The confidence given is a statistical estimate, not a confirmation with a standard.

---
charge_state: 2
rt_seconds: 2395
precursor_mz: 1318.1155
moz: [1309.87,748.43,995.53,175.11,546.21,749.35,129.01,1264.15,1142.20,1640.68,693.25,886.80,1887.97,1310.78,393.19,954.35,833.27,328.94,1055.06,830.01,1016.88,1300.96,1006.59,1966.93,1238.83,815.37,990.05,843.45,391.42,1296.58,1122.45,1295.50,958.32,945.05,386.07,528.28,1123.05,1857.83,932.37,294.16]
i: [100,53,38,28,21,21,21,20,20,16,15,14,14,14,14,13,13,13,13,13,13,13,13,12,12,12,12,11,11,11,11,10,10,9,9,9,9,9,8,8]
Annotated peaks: 175.11 is y1 +R; 546.21 is y4 +ELE; 748.43 is y6 +SD; 1640.68 is y15; 1122.45 is y20(2+); 294.16 is b3 +VGH; 393.19 is b4 +V; 995.53 is b9; 1887.97 is b18; 528.28 is y4-18; 958.32 is y8-18; 129.01 is a2; 749.35 is y6 13C
Match: VGHVTERTDASNASSFLDSDELER
ID confidence: good
Molecular formula: C108H171N33O44; Monoisotopic mass: 2634.2158 Da; Residues the ladder does not order: V1-H3, T5-D9, A10-D18, S19-D20, E21-E23

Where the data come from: The sample was sourced from Xenopus laevis. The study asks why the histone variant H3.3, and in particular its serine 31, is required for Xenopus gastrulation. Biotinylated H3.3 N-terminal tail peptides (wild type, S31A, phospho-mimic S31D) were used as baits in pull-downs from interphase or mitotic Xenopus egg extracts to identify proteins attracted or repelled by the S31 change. Digestion: trypsin. These are HCD spectra acquired on Orbitrap Fusion. Fragments were measured at unit resolution, so match them within 0.5 m/z.